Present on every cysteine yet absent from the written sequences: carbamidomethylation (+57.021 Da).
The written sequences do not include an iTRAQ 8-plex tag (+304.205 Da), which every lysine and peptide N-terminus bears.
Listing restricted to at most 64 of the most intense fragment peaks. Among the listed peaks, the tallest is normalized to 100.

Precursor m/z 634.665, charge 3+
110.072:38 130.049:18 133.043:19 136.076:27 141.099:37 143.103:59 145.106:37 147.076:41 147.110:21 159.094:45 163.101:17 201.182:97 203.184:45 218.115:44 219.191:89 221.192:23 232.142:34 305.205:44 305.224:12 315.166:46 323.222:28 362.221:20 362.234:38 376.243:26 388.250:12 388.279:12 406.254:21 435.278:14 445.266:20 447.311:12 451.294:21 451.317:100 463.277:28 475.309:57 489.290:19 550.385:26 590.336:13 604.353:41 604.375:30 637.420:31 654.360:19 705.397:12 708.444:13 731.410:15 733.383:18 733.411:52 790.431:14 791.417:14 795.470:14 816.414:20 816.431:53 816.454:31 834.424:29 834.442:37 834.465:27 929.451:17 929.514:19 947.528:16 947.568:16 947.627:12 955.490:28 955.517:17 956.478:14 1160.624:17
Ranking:
#1 TTFWDAEKPAQ, probability 0.99
PTMs: only the fixed ones
Intensity explained: 19%
Cleavages seen: 6 of 10
Source protein: Copper transport protein (Ahy_A09g042585, A0A444XRZ2)
Residues: 64-74
Observed mass: 1900.973 Da
Ions assigned: y1-NH3 = 130.05; y1 = 147.08; Imm-W = 159.09; y2 = 218.12; y3 = 315.17; b1 = 406.25; b2-H2O = 489.29; b3 = 654.36; b9-NH3(2+) = 834.44; y6-H2O = 929.51; y6 = 947.53; b5 = 955.49; b5 13C = 956.48

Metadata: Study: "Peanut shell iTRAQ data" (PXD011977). The specimen is from Arachis hypogaea. Sample details: run type: fraction series; material: shell; extract: high-pH reversed-phase peptide fraction; itraq channels: mixed treatment conditions. The peptides result from digestion with trypsin. Spectra from TripleTOF 5600.